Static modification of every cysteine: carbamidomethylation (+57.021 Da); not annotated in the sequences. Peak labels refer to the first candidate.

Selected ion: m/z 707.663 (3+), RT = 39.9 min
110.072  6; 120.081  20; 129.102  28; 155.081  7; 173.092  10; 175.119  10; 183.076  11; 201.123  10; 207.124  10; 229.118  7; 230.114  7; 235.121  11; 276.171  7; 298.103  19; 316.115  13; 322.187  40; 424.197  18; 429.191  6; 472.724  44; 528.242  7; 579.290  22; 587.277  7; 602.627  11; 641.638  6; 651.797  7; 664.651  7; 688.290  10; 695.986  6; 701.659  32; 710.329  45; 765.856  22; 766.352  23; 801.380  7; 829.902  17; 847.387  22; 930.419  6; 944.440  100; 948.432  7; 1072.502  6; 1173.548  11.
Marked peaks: {"175.119": "y(1)", "322.187": "y(2)", "579.290": "y(4)", "710.329": "y(5)", "847.387": "y(6)", "424.197": "y(6)^2+", "944.440": "y(7)", "472.724": "y(7)^2+", "1072.502": "y(8)", "1173.548": "y(9)", "587.277": "y(9)^2+", "651.797": "y(10)^2+", "765.856": "y(12)^2+", "829.902": "y(13)^2+", "602.627": "y(14)^3+", "664.651": "y(16)^3+", "316.115": "b(3)", "948.432": "b(8)", "528.242": "y(8)-NH3^2+", "183.076": "b(2)-H2O", "298.103": "b(3)-H2O", "688.290": "b(6)-H2O", "801.380": "b(7)-H2O", "930.419": "b(8)-H2O", "173.092": "a(2)", "701.659": "prec-H2O^3+", "201.123": "internal DL-CO", "207.124": "internal PH-CO", "229.118": "internal DL", "230.114": "internal TQ", "235.121": "internal PH", "276.171": "internal FK", "110.072": "imm H", "120.081": "imm F", "766.352": "y(12)^2+ iso1"}
Best match: EADFKDLETQPHMQEFR
P(correct): 0.99
Competing matches: none
Calculated monoisotopic mass: 2119.9633 Da | Backbone bonds with an ion: 13 of 16 | Protein's organism: Homo sapiens

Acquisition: In terms of species, the sample is from Homo sapiens. Proteins were cut into peptides with trypsin. Fragmented using HCD.